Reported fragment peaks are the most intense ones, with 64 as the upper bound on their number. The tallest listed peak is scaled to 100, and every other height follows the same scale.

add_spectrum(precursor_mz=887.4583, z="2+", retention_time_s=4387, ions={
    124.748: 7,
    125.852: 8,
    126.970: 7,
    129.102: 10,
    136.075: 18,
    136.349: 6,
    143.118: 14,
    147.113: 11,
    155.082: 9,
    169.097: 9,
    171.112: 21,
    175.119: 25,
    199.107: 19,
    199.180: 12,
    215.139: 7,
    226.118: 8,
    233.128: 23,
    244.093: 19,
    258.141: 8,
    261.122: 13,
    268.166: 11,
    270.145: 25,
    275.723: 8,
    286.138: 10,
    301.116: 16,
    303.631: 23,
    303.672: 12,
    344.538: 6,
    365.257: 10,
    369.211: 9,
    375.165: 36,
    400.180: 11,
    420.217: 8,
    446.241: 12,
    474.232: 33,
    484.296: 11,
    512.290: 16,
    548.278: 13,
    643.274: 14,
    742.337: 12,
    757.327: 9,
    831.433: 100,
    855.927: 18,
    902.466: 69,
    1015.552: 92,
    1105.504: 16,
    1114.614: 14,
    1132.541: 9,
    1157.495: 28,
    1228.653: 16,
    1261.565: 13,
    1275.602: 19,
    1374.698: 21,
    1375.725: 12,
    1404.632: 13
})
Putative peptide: GLDPYNVLAPK[Carboxymethyl]GASGTR, moderate
Fragment ions:
136.075: imm. Y
143.118: a2
169.097: internal-AP
171.112: b2
175.119: y1
233.128: internal-PY-CO
258.141: a3
261.122: internal-PY
286.138: b3
375.165: internal-PYN
420.217: y4
474.232: y5-NH3
548.278: y6
643.274: b6-NH3
742.337: b7-NH3
831.433: y8
902.466: y9
1015.552: y10
1114.614: y11
1228.653: y12
1374.698: y13-NH3

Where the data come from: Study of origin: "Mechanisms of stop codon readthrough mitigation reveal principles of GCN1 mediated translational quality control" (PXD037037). Species in the dataset: Caenorhabditis elegans and Homo sapiens. The protease used was trypsin. Spectra were acquired by HCD fragmentation; the instrument was Q Exactive HF.